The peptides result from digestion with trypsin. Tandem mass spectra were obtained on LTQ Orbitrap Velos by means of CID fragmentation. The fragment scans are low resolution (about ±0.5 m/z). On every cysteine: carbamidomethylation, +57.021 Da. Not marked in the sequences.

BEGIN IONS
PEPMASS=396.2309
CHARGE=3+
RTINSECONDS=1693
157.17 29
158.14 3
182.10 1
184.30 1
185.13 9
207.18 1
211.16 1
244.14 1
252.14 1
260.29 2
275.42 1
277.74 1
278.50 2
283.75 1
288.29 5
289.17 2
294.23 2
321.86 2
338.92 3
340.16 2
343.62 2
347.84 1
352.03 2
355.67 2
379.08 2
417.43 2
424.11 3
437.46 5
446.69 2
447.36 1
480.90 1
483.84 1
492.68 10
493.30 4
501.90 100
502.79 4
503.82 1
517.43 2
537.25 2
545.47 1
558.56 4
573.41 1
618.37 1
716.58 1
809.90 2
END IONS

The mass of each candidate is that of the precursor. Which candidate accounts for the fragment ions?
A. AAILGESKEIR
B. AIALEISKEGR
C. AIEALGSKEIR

C fits best. Ion matches (b and y): 4 for A, 4 for B and 7 for C.

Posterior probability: 99%
What each peak is: [(288.29, "y2"), (437.46, "y8^2+"), (501.90, "y9^2+"), (558.56, "y10^2+"), (185.13, "b2"), (492.68, "y9-18^2+"), (157.17, "a2 or y1-18")]